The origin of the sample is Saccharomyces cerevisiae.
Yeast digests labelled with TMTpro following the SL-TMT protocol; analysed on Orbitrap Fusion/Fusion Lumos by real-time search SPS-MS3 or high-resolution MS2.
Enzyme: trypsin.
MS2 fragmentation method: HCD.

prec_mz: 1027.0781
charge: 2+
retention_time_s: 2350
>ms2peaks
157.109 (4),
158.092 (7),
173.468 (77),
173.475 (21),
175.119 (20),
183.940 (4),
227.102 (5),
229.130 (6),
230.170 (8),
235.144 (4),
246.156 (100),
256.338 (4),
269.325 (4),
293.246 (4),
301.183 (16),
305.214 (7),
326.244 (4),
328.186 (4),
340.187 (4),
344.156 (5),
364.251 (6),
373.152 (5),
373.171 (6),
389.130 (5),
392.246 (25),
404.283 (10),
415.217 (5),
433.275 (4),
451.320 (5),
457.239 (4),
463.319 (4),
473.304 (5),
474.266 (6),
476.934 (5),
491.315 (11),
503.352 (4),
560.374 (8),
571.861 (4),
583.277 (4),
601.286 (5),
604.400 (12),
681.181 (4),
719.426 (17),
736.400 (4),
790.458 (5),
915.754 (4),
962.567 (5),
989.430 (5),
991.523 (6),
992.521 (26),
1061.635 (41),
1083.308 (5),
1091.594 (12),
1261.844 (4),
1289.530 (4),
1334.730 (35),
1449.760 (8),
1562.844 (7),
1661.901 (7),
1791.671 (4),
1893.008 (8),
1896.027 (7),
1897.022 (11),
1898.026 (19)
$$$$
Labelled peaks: 157.11 y1-H2O; 158.09 y1-NH3; 175.12 y1; 229.13 y2-NH3; 246.16 y2; 305.21 whole tag; 326.24 VIL internal; 328.19 VID internal; 344.16 y3-NH3; 364.25 a1; 373.17 ASDV internal; 389.13 DASD internal; 392.25 b1; 415.22 SDVI internal; 457.24 y4-NH3; 463.32 a2; 473.30 b2-H2O; 474.27 y4; 491.32 b2; 604.40 b3; 719.43 b4; 736.40 y6; 790.46 b5; 962.57 y8; 992.52 b7; 1061.64 y9; 1091.59 b8; 1334.73 y12; 1449.76 y13; 1562.84 y14; 1661.90 y15
Candidates:
1. (itraq8)-SVIDASDVILYVLDAR | almost certain
Monoisotopic mass: 2052.1410 Da
Precursor mass error: +0.3 ppm
Explained intensity: 59%
Backbone bonds with an ion: 11 of 15
Protein: Nuclear GTP-binding protein NUG1 (NUG1, P40010)
Taxon: Saccharomyces cerevisiae
Stretches of unproven order: S6-D7, Y11-V12, L13-D14